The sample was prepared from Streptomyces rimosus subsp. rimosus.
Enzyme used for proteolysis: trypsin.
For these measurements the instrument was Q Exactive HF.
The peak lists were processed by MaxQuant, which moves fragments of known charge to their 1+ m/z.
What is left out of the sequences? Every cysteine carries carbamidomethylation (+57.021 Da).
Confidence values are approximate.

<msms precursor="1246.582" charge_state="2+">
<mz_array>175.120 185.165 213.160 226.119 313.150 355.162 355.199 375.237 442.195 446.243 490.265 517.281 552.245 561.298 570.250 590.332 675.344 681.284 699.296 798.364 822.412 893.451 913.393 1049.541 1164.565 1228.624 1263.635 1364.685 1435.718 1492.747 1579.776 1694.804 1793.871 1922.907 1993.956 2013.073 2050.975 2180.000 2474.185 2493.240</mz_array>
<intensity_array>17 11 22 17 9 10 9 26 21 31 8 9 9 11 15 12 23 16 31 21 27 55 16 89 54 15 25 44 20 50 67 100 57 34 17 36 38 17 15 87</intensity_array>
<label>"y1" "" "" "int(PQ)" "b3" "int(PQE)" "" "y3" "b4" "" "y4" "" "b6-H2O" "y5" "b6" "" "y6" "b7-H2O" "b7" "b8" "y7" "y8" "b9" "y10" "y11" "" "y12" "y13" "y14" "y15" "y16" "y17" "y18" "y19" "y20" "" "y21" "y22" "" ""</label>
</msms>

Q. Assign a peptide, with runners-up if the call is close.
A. SPQEGAEVDSGATVDGVAFNADTVR (0.99)